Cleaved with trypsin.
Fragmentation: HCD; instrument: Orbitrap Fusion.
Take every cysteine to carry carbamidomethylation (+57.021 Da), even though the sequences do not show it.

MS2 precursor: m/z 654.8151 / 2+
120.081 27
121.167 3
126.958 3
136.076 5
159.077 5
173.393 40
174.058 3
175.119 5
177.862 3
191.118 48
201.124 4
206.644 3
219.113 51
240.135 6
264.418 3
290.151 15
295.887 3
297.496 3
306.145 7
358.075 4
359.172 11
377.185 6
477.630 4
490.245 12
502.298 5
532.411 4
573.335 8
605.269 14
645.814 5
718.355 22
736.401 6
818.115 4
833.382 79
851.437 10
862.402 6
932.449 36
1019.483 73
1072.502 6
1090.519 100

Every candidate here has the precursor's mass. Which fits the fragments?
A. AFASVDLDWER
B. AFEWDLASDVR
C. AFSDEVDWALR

Result: A, AFASVDLDWER. Matched b and y fragment ions: 11 for A, 4 for B and 4 for C.

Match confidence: high
Explained peaks:
immonium F	120.081
AS internal	159.077
y(1)	175.119
a(2)	191.118
b(2)	219.113
b(3)	290.151
FAS internal	306.145
b(4)-H2O	359.172
b(4)	377.185
y(3)	490.245
y(4)	605.269
precursor-H2O++	645.814
y(5)	718.355
y(6)	833.382
y(7)	932.449
y(8)	1019.483
y(9)-H2O	1072.502
y(9)	1090.519